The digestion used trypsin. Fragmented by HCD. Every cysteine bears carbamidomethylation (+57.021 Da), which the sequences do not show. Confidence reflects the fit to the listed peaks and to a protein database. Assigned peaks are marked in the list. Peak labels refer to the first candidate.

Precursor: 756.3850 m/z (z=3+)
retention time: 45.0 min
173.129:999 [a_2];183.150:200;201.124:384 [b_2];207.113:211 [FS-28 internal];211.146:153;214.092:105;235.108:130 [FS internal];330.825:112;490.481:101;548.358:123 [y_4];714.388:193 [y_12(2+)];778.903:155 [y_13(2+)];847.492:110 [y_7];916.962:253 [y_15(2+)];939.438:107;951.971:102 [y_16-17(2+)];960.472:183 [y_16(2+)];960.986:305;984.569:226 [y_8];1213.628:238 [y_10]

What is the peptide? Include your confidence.
1. SLFSFEETLNDHDALLLFR	99%

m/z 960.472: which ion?
At m/z 960.472: y_16(2+), corresponding to the last 16 residues (SFEETLNDHDALLLFR), charge 2+.

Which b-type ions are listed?
b2.

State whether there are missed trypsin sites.
No.

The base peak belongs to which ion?
Ion: a_2. m/z: 173.129. Corresponds to the first 2 residues (SL), charge 1+, minus CO.